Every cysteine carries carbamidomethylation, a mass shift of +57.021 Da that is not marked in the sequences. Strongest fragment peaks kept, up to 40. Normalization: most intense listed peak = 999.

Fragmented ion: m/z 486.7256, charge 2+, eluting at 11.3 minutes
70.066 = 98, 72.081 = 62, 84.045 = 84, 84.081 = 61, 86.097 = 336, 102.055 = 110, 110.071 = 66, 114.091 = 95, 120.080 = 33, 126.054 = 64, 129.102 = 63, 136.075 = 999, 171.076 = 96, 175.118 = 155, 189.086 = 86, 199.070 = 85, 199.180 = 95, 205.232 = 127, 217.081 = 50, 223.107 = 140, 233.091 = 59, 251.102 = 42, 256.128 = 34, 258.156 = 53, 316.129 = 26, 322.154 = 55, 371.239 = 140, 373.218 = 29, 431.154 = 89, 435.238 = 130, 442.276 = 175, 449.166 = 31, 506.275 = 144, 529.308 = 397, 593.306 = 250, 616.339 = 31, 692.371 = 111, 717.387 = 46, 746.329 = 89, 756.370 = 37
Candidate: ESYSALM[+15.9949]R, probability 99%
PTMs: oxidation on M7; Elemental formula: C40H65N11O15S; Intensity explained: 75%; Neutral mass: 971.437 Da; Residues the ladder does not order: E1-S2
Peak annotations: 84.045 immonium E-H2O | 86.097 immonium L/I | 102.055 a1 | 136.075 immonium Y | 175.118 y1 | 189.086 a2 | 199.070 b2-H2O | 217.081 b2 | 223.107 internal SY-CO | 233.091 internal SY-H2O | 251.102 internal SY | 258.156 y2-CH4SO | 322.154 y2 | 371.239 y3-CH4SO | 435.238 y3 | 442.276 y4-CH4SO | 449.166 b4-H2O | 506.275 y4 | 529.308 y5-CH4SO | 593.306 y5 | 692.371 y6-CH4SO | 756.370 y6

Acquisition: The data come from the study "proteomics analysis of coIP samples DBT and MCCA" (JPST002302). Sampled organism(s): Mus musculus. Sample conditions: genotype: wild type; treatment: anti-MCCA antibody pull-down. Enzymatic digestion was performed using trypsin. Tandem mass spectra were obtained on Q Exactive by means of HCD fragmentation.